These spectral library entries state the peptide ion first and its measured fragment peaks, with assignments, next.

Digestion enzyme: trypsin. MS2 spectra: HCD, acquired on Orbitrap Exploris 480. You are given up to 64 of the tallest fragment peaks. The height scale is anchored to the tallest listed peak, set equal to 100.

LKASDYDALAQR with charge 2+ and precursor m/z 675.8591
123.2856/3.4
123.3968/1.8
129.1030/95.7
155.1188/1.6
175.1200/5.4 [y1]
182.1295/1.5
197.1662/2.8
200.1405/1.5 [int(KA)]
225.1614/2.6 [b2-17]
228.1355/8.9
242.1555/1.0
242.1876/17.2 [b2]
295.2149/2.0 [b3-18]
296.1962/1.0 [b3-17]
303.1783/1.9 [y2]
313.2261/7.7 [b3]
315.1694/3.6
374.2182/5.2 [y3]
400.2567/1.3 [b4]
402.2015/1.4 [int(KASD)]
487.3021/3.0 [y4]
515.2848/4.7 [b5]
552.1951/1.1
558.3386/16.7 [y5]
605.2646/2.0
610.3116/2.3 [y11-18^2]
610.8089/3.5
611.3018/1.1
619.3156/32.1 [y11^2]
623.8094/1.4
658.3416/1.9
666.8550/3.7 [prec-18^2]
673.3679/10.1 [y6]
678.3491/1.3 [b6]
793.3749/2.3 [b7]
836.4312/21.1 [y7]
864.4239/1.9
939.4377/1.3
951.4577/12.6 [y8]
977.4987/1.5 [b9]
978.5241/1.1
1020.4842/2.0 [y9-18]
1038.4911/36.5 [y9]
1048.5206/1.4
1091.5125/3.8 [y10-18]
1109.5288/100.0 [y10]
1237.6229/1.5 [y11]
Confidence in the match: 99%

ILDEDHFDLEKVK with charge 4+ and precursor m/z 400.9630
102.0557/8.2 [immonium E]
110.0719/11.3 [immonium H]
111.9694/4.2
120.0815/11.2 [immonium F]
129.1031/27.9 [y1-18]
130.0660/11.9
130.0874/9.2 [y1-17]
132.0822/10.1
147.1136/16.9 [y1]
147.1835/4.4
159.0927/49.6
170.0608/45.6
175.1201/15.3
199.1819/13.5 [a2]
201.1243/8.8
217.0827/9.3
227.0824/12.8
246.1822/6.0 [y2]
256.1099/6.3
274.1888/78.5
284.1058/10.8
296.6134/4.5
336.6549/6.9
374.2780/8.1 [y3]
389.2191/7.9
393.2031/72.5
459.2249/5.4
508.2876/8.0 [y8^2]
512.2173/25.4
555.2792/5.1
559.3276/26.3
565.8000/14.8 [y9^2]
614.7770/10.9
616.3427/100.0
621.8185/8.0 [y10-17^2]
630.3259/8.7 [y10^2]
671.3479/8.9
672.3126/9.1
678.8304/6.6 [y11-18^2]
687.8380/40.0 [y11^2]
731.4216/7.4 [y6]
759.2622/13.5
878.4991/7.9 [y7]
879.5147/7.2
982.0467/5.2
1001.3896/9.2
1129.4753/6.2
Confidence in the match: 99%